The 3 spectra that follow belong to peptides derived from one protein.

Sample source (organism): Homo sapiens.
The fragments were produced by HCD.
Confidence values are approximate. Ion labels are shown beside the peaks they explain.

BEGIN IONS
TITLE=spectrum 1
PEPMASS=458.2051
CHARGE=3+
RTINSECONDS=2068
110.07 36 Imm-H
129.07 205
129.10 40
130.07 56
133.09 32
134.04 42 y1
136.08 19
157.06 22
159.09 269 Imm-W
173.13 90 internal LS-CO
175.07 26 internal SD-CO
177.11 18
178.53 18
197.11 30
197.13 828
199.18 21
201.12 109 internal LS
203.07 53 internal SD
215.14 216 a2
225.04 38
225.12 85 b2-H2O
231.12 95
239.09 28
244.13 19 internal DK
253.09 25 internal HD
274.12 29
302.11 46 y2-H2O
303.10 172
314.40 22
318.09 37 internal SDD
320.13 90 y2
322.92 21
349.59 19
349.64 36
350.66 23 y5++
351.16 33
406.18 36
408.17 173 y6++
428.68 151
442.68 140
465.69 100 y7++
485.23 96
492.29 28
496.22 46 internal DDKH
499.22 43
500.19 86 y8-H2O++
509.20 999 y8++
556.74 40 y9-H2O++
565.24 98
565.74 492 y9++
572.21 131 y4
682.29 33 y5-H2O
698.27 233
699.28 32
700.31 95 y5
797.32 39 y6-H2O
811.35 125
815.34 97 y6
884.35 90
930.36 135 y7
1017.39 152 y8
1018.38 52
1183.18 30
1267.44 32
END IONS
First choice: EILSDDKHDWD
How sure: very strong

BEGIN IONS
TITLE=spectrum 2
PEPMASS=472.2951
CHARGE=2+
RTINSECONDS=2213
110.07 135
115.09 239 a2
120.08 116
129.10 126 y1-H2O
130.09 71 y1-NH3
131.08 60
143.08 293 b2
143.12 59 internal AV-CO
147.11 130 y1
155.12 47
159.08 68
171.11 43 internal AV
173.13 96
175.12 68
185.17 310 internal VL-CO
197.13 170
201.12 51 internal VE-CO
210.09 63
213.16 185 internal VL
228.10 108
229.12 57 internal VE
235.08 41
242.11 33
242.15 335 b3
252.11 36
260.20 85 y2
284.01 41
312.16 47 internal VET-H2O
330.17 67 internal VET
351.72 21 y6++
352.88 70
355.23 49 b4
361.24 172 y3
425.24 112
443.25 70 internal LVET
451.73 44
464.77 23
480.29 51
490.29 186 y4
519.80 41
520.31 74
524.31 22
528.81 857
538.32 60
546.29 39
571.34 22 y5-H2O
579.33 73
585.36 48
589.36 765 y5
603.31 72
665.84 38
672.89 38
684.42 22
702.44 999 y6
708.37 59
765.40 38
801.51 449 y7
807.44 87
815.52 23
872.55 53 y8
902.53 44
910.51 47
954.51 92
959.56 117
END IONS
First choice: AAVLVETIK
How sure: very strong

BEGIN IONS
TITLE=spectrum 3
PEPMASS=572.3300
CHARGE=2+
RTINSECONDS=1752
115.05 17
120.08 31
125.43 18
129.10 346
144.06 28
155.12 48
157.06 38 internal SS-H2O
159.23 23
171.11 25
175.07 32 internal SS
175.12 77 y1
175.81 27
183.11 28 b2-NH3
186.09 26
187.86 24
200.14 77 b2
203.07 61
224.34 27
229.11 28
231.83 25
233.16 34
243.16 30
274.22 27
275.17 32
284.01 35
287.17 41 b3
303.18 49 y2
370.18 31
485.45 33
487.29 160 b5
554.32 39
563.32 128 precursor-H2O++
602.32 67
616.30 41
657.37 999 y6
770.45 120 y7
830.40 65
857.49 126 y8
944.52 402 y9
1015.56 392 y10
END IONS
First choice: KASSLPGSLQR
How sure: very strong

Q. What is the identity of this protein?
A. CLIP-associating protein 2 (CLASP2, O75122).

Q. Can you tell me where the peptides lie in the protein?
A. EILSDDKHDWD (97-107), AAVLVETIK (252-260), KASSLPGSLQR (357-367).

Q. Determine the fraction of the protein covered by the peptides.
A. The coverage comes to 31 of 1294 residues, or 2%.